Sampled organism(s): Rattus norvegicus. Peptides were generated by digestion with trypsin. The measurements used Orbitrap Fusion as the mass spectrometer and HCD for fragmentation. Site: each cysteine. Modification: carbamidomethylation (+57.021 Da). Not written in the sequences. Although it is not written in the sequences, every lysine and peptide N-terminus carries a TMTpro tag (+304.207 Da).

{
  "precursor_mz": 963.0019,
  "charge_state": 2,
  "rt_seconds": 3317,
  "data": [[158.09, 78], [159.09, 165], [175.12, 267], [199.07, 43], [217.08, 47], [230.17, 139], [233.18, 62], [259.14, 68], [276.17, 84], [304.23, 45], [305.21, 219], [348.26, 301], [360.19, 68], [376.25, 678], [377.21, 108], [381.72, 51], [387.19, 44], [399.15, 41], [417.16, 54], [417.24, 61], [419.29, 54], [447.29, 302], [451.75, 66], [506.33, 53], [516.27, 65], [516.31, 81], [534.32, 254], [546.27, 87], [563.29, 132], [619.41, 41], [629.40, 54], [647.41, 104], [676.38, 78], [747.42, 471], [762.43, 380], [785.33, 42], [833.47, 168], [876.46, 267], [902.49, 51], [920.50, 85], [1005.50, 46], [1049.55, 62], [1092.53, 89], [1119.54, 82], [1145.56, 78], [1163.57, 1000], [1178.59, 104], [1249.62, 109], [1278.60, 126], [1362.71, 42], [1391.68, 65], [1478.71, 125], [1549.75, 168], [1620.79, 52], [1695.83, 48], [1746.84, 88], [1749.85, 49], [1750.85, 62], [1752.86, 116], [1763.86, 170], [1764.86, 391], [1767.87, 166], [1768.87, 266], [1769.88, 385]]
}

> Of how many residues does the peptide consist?
Residue count: 15.

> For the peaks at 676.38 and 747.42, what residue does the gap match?
The peaks are 71.04 apart, matching alanine (A) with residue mass 71.04.

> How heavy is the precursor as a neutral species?
1923.989 Da [(m/z − 1.00728) × 2].

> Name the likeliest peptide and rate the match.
{"AASLDASEEALWTTR": "99%"}

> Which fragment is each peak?
158.09 (y1-NH3), 159.09 (immonium W), 175.12 (y1), 199.07 (int. SE-H2O), 217.08 (int. SE), 259.14 (y2-NH3), 276.17 (y2), 305.21 (tag ion), 348.26 (a1), 360.19 (y3-NH3), 376.25 (b1), 377.21 (y3), 387.19 (int. ASLD), 417.16 (int. ASEE), 419.29 (a2), 447.29 (b2), 506.33 (a3), 516.31 (b3-H2O), 534.32 (b3), 546.27 (y4-NH3), 563.29 (y4), 619.41 (a4), 629.40 (b4-H2O), 647.41 (b4), 676.38 (y5), 747.42 (y6), 762.43 (b5), 833.47 (b6), 876.46 (y7), 902.49 (b7-H2O), 920.50 (b7), 1005.50 (y8), 1049.55 (b8), 1092.53 (y9), 1145.56 (y10-H2O), 1163.57 (y10), 1178.59 (b9), 1249.62 (b10), 1278.60 (y11), 1362.71 (b11), 1391.68 (y12), 1478.71 (y13), 1549.75 (y14)

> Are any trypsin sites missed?
The peptide contains none.

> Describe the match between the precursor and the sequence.
Since the calculated m/z is 963.0004, the error works out to +1.6 ppm.

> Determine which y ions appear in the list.
y1, y2, y3, y4, y5, y6, y7, y8, y9, y10, y11, y12, y13 and y14.

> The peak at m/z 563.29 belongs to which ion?
What appears at m/z 563.29 is y4, namely the last 4 residues (WTTR), charge 1+.